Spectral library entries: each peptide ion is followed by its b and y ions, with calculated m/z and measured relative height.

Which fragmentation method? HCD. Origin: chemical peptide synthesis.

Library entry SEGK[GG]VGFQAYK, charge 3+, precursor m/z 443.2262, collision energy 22
147.11 80 <y1>
217.08 519 <b2>
255.14 30 <y4(2+)>
258.62 70 <b4(2+)>
274.10 30 <b3>
308.16 100 <b5(2+)>
310.18 100 <y2>
328.67 80 <y5(2+)>
336.67 30 <b6(2+)>
357.18 50 <y6(2+)>
381.21 220 <y3>
406.72 60 <y7(2+)>
410.20 40 <b7(2+)>
474.23 20 <b8(2+)>
509.27 250 <y4>
509.75 10 <b9(2+)>
516.24 110 <b4>
527.79 240 <y8(2+)>
556.30 999 <y9(2+)>
615.31 90 <b5>
620.82 50 <y10(2+)>
656.34 180 <y5>
672.33 60 <b6>
713.36 709 <y6>
812.43 290 <y7>
819.40 30 <b7>
1018.50 20 <b9>

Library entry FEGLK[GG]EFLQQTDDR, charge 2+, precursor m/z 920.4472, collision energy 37
175.12 470 <y1>
277.12 430 <b2>
290.15 659 <y2>
334.14 619 <b3>
405.17 110 <y3>
447.22 40 <b4>
506.22 220 <y4>
634.28 280 <y5>
689.36 80 <b5>
697.34 20 <y10(2+)>
762.34 420 <y6>
875.42 519 <y7>
1022.49 829 <y8>
1078.56 20 <b8>
1151.53 999 <y9>
1393.67 340 <y10>
1563.78 100 <y12>

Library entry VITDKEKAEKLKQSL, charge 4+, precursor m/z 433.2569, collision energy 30
132.10 60 <y1>
213.16 80 <b2>
219.13 90 <y2>
347.19 20 <y3>
358.74 20 <y6(2+)>
423.26 20 <y7(2+)>
434.60 60 <y11(3+)>
458.78 30 <y8(2+)>
472.94 70 <y12(3+)>
475.29 50 <y4>
506.62 999 <y13(3+)>
522.82 30 <y9(2+)>
533.64 10 <b14(3+)>
544.32 410 <y14(3+)>
587.35 50 <y10(2+)>
588.37 50 <y5>
651.39 130 <y11(2+)>
708.91 120 <y12(2+)>
716.47 30 <y6>
759.43 150 <y13(2+)>
845.51 10 <y7>
916.55 20 <y8>

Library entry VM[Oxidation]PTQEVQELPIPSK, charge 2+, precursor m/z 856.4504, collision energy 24
147.11 10 <y1>
247.11 330 <b2>
331.20 410 <y3>
445.21 30 <b4>
541.33 180 <y5>
573.27 10 <b5>
634.35 20 <y11(2+)>
654.42 50 <y6>
702.31 30 <b6>
733.40 999 <y13(2+)>
783.46 30 <y7>
801.38 40 <b7>
806.92 70 <y14(2+)>
911.52 60 <y8>
929.44 10 <b8>
1010.59 60 <y9>
1058.48 30 <b9>
1139.63 60 <y10>
1171.57 80 <b10>
1267.69 40 <y11>
1368.74 10 <y12>
1381.70 70 <b12>
1465.79 509 <y13>

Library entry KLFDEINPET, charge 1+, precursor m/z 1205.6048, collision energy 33
242.19 70 <b2>
346.16 350 <y3>
389.25 190 <b3>
460.20 170 <y4>
504.28 400 <b4>
573.29 30 <y5>
633.32 490 <b5>
702.33 60 <y6>
746.41 999 <b6>
860.45 829 <b7>
957.50 60 <b8>
1086.55 150 <b9>

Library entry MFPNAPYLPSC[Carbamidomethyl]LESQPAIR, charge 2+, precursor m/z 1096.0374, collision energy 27
175.12 60 <y1>
279.12 30 <b2>
456.29 170 <y4>
561.25 250 <b5>
629.32 40 <y11(2+)>
671.38 50 <y6>
815.92 250 <y14(2+)>
821.37 50 <b7>
851.44 150 <y15(2+)>
934.45 170 <b8>
956.98 739 <y17(2+)>
1030.52 40 <y18(2+)>
1160.57 50 <y10>
1257.63 999 <y11>
1370.71 130 <y12>
1630.83 589 <y14>
1701.86 30 <y15>

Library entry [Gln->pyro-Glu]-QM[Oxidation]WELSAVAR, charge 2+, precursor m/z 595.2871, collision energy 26
175.12 130 <y1>
246.16 320 <y2>
259.07 290 <b2>
345.22 160 <y3>
416.26 320 <y4>
445.15 430 <b3>
466.25 170 <y8(2+)>
503.29 999 <y5>
574.20 579 <b4>
616.38 879 <y6>
687.28 140 <b5>
745.42 360 <y7>
931.50 310 <y8>

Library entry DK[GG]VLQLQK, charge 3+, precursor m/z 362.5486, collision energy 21
147.11 150 <y1>
275.17 140 <y2>
285.67 60 <b4(2+)>
315.20 200 <y5(2+)>
349.70 60 <b5(2+)>
358.17 509 <b2>
364.74 50 <y6(2+)>
388.26 400 <y3>
457.24 999 <b3>
516.31 999 <y4>
570.32 130 <b4>
629.40 569 <y5>
698.38 130 <b5>
728.47 90 <y6>

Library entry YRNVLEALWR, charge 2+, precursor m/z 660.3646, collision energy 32
175.12 969 <y1>
320.17 340 <b2>
361.20 140 <y2>
434.21 60 <b3>
474.28 100 <y3>
533.28 40 <b4>
545.32 789 <y4>
578.83 130 <y9(2+)>
646.37 140 <b5>
674.36 350 <y5>
775.41 709 <b6>
787.45 679 <y6>
846.45 430 <b7>
886.51 340 <y7>
959.53 949 <b8>
1000.56 999 <y8>
1145.61 400 <b9>

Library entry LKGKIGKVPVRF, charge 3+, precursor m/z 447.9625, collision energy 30
166.09 130 <y1>
242.19 60 <b2>
259.66 250 <y4(2+)>
299.21 80 <b3>
309.19 20 <y5(2+)>
322.19 20 <y2>
363.26 60 <b7(2+)>
401.75 20 <y7(2+)>
412.79 180 <b8(2+)>
421.26 50 <y3>
427.30 40 <b4>
458.29 70 <y8(2+)>
518.31 999 <y4>
522.34 30 <y9(2+)>
540.39 20 <b5>
550.85 679 <y10(2+)>
614.90 579 <y11(2+)>
617.38 180 <y5>
725.50 40 <b7>
745.47 30 <y6>
802.49 160 <y7>
824.57 20 <b8>
915.58 60 <y8>

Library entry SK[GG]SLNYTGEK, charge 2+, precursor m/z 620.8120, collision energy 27
147.11 40 <y1>
276.16 10 <y2>
330.18 210 <b2>
333.18 90 <y3>
417.21 70 <b3>
434.22 80 <y4>
530.29 30 <b4>
577.30 100 <y9(2+)>
597.29 80 <y5>
644.34 20 <b5>
711.33 150 <y6>
807.40 30 <b6>
824.41 170 <y7>
908.45 20 <b7>
911.45 999 <y8>
965.47 10 <b8>
1094.51 30 <b9>